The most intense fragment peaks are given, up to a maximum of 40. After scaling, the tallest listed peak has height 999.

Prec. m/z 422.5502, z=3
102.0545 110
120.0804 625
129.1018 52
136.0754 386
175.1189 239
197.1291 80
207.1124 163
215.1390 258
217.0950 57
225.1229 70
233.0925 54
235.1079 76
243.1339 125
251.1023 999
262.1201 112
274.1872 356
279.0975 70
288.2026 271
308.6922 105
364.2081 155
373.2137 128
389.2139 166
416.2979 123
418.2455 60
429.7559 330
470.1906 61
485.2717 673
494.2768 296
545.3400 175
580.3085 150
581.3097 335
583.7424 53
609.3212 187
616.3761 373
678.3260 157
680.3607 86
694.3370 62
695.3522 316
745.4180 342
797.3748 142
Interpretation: DYELEAEKLR
Probability correct: 99%
Mods: none | Formula: C55H88N14O20 | Share of listed intensity explained: 61% | Precursor neutral mass: 1264.629 Da
What each peak is:
* 175.1189 = y1
* 288.2026 = y2
* 416.2979 = y3
* 545.3400 = y4
* 616.3761 = y5
* 308.6922 = y5²⁺
* 745.4180 = y6
* 373.2137 = y6²⁺
* 429.7559 = y7²⁺
* 494.2768 = y8²⁺
* 279.0975 = b2
* 364.2081 = y6-H2O²⁺
* 485.2717 = y8-H2O²⁺
* 251.1023 = a2
* 215.1390 = int EL-CO
* 225.1229 = int EL-H2O
* 243.1339 = int EL
* 102.0545 = imm(E)
* 136.0754 = imm(Y)

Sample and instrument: Origin (species): Homo sapiens. Protease: trypsin. Fragmentation = HCD.